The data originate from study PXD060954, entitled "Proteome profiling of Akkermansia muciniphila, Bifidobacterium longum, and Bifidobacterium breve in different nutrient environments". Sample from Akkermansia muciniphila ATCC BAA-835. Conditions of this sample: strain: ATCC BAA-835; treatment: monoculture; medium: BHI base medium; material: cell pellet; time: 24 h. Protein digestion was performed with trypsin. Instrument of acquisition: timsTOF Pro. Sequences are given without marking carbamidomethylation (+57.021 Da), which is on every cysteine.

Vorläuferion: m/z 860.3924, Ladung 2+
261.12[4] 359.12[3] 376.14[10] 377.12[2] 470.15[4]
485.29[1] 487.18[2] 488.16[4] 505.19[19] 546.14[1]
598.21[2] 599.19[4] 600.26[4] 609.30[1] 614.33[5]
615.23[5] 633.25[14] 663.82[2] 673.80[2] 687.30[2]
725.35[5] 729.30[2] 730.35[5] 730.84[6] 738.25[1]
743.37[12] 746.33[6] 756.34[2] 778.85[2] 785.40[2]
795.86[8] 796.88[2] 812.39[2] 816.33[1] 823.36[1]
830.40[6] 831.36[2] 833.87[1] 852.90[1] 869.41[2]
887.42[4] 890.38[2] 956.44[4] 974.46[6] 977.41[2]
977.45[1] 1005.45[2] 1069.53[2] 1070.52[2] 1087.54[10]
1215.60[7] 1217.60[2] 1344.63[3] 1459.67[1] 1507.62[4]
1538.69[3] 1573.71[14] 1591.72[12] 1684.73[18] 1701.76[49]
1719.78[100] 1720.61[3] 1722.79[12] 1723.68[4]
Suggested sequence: LVYHTESGSLQEDNQ, 0.99
Chemical formula: C72H110N20O29
Precursor mass error: -2.6 ppm
Cleavages seen: 11 of 14
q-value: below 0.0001
Taxon: Akkermansia muciniphila
Neutral mass: 1718.770 Da
Ions assigned: 261.12 [y2], 359.12 [y3-NH3], 376.14 [y3], 487.18 [y4-H2O], 488.16 [y4-NH3], 505.19 [y4], 614.33 [b5], 615.23 [y5-H2O], 633.25 [y5], 663.82 [b12-H2O^2], 725.35 [b6-H2O], 729.30 [y6-NH3], 730.35 [b13^2], 743.37 [b6], 746.33 [y6], 778.85 [b14-NH3^2], 812.39 [b7-H2O], 816.33 [y7-NH3], 830.40 [b7], 869.41 [b8-H2O], 887.42 [b8], 890.38 [y8], 956.44 [b9-H2O], 974.46 [b9], 977.41 [y9], 1069.53 [b10-H2O], 1087.54 [b10], 1215.60 [b11], 1344.63 [b12], 1459.67 [b13], 1507.62 [y13], 1573.71 [b14], 1719.78 [parent]